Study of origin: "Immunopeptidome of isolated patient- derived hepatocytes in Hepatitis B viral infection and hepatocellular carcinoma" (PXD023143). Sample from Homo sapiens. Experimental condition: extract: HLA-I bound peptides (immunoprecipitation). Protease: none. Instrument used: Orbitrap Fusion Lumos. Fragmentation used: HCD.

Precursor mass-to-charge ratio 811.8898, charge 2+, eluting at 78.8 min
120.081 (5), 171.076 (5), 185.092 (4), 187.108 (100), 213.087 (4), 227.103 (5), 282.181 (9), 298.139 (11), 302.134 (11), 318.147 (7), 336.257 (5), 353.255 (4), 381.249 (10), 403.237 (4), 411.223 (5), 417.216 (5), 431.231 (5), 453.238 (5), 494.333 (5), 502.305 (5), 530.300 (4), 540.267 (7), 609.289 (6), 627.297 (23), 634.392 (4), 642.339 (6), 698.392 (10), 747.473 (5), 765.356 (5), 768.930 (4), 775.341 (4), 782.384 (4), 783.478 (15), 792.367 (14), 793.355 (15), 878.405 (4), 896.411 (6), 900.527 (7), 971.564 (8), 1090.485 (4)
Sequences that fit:
1) FNTGLGGYPEAITDPA: toss-up, 60%
Peak assignments:
120.081 5 imm. F
171.076 5 ?
185.092 4 int. DP-CO
187.108 100 y2
213.087 4 int. DP
227.103 5 int. PE
282.181 9 ?
298.139 11 int. PEA
302.134 11 y3
318.147 7 int. GYP
336.257 5 ?
353.255 4 ?
381.249 10 ?
403.237 4 ?
411.223 5 int. PEAI
417.216 5 ?
431.231 5 ?
453.238 5 ?
494.333 5 ?
502.305 5 ?
530.300 4 ?
540.267 7 ?
609.289 6 ?
627.297 23 int. PEAITD
634.392 4 ?
642.339 6 ?
698.392 10 ?
747.473 5 ?
765.356 5 ?
768.930 4 ?
775.341 4 ?
782.384 4 ?
783.478 15 ?
792.367 14 b8-H2O
793.355 15 b8-NH3
878.405 4 ?
896.411 6 ?
900.527 7 ?
971.564 8 ?
1090.485 4 y11